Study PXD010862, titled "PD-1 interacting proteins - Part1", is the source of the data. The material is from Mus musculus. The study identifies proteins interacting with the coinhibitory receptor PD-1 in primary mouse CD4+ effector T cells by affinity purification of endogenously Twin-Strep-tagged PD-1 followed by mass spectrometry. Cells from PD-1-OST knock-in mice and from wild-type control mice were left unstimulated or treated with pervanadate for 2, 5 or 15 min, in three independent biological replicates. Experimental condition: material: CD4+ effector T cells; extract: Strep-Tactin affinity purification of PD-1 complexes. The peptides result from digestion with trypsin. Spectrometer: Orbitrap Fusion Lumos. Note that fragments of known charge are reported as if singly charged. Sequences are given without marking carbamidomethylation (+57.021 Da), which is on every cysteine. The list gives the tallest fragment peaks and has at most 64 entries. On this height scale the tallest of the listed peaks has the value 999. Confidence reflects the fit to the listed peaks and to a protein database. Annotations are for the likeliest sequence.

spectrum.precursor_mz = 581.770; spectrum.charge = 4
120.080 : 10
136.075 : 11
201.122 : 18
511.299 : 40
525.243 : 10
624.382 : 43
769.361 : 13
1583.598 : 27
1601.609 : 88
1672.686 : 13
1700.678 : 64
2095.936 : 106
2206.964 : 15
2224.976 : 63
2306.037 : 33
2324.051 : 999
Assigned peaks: y4 at 511.299, y5 at 624.382, y18 at 2095.936, y19 at 2224.976, b14 at 1601.609, b15 at 1700.678, y19-H2O at 2206.964, b14-H2O at 1583.598, a2 at 201.122, a15 at 1672.686, precursor at 2324.051
Interpretation: VEDMAELTCLNEASVLHNLK, carrying a calcium ion in place of two protons (+37.947 Da) at an undetermined site
Match probability: 0.40